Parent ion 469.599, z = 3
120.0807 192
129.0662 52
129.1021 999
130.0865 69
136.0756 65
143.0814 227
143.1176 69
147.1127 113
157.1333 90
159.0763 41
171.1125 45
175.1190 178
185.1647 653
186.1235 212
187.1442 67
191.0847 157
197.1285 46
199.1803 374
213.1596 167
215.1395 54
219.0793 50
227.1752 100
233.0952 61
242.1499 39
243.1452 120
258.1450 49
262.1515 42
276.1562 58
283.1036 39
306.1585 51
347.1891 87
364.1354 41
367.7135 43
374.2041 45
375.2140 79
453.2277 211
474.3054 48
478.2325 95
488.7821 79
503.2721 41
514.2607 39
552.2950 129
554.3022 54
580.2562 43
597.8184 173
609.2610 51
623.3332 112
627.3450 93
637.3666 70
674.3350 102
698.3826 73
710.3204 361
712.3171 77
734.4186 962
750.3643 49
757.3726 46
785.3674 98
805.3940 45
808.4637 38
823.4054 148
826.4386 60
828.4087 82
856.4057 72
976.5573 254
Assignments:
- y1 +R, 175.1190
- y2 +S, 262.1515
- y4 +LV, 474.3054
- y5 +Y, 637.3666
- y6 +P, 734.4186
- y6²⁺, 367.7135
- y9 +GGK, 976.5573
- y9²⁺, 488.7821
- y10²⁺ +M, 554.3022
- y11²⁺ +S, 597.8184
- b2 +LV, 213.1596
- a2, 185.1647
- int. GGK, 243.1452
- int. PYL, 374.2041
- Y immonium, 136.0756
Rank 1: LVSMGGKPYLVSR [0.99]
PTMs: none
Backbone bonds with an ion: 8 of 12
From protein: Exopolyphosphatase-like enzyme (Ferpe_0786, H9UBL0)
Position in protein: 183-195
Residues whose order the peaks leave open: L1-V2, G5-K7, L10-V11

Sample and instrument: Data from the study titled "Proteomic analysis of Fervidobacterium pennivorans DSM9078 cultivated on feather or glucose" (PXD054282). The biological source of the sample is Fervidobacterium pennivorans DSM 9078. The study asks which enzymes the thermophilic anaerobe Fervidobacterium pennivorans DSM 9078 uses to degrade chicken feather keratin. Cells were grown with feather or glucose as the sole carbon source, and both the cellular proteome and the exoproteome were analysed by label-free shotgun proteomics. Experimental condition: strain: DSM 9078; genome: CP003260. Peptides were generated by digestion with trypsin. The instrument used was Orbitrap Exploris 480.